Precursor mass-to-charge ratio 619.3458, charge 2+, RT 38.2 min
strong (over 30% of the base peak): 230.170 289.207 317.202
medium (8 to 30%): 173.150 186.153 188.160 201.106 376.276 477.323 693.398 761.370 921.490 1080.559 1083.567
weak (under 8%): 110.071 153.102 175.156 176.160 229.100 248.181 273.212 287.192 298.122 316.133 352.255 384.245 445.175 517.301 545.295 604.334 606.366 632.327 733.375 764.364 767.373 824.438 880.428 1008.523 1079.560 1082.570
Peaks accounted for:
376.276: y1
477.323: y2
606.366: y3
693.398: y4
824.438: y5
921.490: y6
317.202: b1
545.295: b3
632.327: b4
761.370: b5
289.207: a1
517.301: a3
604.334: a4
733.375: a5
201.106: int PM-CO
229.100: int PM
298.122: int PMS-H2O
316.133: int PMS
445.175: int PMSE
230.170: cleaved tag
Leading candidate: [TMT6plex]-SPMSETK[TMT6plex] (0.99)
Calculated mass: 1236.6790 Da
Precursor error: -1.6 ppm
Share of listed intensity explained: 75%
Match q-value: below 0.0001
Species: Mus musculus

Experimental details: Sample from Mus musculus. Experimental condition: strain: C57BL/6J background; material: hippocampus; time: postnatal day 20; extract: total proteome (phospho-enrichment flow-through), high-pH reversed-phase fraction; tmt mix: 5 control and 5 Ndr1/2 double knockout hippocampi; fraction: high-pH fraction 4. Protease: trypsin. Acquisition details: instrument Orbitrap Eclipse, fragmentation HCD.